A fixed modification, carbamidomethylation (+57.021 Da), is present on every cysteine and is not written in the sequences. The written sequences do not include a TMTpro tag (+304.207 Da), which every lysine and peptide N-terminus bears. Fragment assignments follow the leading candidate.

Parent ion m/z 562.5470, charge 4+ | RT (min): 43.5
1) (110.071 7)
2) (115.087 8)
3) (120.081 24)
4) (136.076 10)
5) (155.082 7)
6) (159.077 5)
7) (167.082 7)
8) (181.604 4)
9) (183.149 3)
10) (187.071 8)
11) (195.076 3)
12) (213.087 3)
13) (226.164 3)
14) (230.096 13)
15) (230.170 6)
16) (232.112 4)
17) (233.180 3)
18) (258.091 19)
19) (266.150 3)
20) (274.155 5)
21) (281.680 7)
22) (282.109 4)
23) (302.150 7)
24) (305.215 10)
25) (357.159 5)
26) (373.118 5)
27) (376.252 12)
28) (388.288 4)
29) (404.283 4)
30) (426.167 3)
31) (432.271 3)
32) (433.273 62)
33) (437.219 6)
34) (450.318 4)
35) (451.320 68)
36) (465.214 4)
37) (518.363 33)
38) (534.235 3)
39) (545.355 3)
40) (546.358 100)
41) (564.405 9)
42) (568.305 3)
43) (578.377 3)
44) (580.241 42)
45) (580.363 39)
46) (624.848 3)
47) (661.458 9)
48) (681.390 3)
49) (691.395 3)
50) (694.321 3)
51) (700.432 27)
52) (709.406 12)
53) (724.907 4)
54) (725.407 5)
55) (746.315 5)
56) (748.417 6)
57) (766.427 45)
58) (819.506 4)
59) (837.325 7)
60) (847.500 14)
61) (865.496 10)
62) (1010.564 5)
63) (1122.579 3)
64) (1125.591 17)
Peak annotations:
y1 +K 451.32
y1²⁺ 226.16
y2 +E 580.36
y3 +E 709.41
y4 +G 766.43
y5 +V 865.50
y7 +PC 1122.58
b1 +A 376.25
b2 +G 433.27
b3 +L 546.36
b5 +PG 700.43
b6 +F 847.50
b7 +Y 1010.56
b8 +D 1125.59
y2-H2O²⁺ 281.68
y3-H2O 691.40
y4-H2O 748.42
a3 518.36
a6 819.51
int(PG) 155.08
int(GE-CO) 159.08
int(GE) 187.07
int(DP) 213.09
int(PC-CO) 230.10
int(PC) 258.09
int(PGF) 302.15
int(PCV) 357.16
int(DPC) 373.12
int(FYD) 426.17
int(PGFY) 465.21
int(PGFYD) 580.24
Imm-F 120.08
Imm-Y 136.08
whole tag 305.22
Peptide candidates:
1. AGLPGFYDPCVGEEK (99%)
Elemental formula: C89[13C]14H157N19[15N]4O30S
Error: +2.2 ppm
Share of listed intensity explained: 82%
Bond coverage: 12 of 14
Protein: DnaJ homolog subfamily C member 11 (Dnajc11, Q5U458)
Taxon: Mus musculus
Stretches of unproven order: P4-G5, P9-C10

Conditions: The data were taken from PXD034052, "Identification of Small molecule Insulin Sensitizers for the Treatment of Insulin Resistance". The material is from Mus musculus. Recorded for this sample: multiplex: pooled TMTpro-16plex channels of mixed experimental conditions. Proteins were digested with trypsin. Instrument: Orbitrap Eclipse, HCD.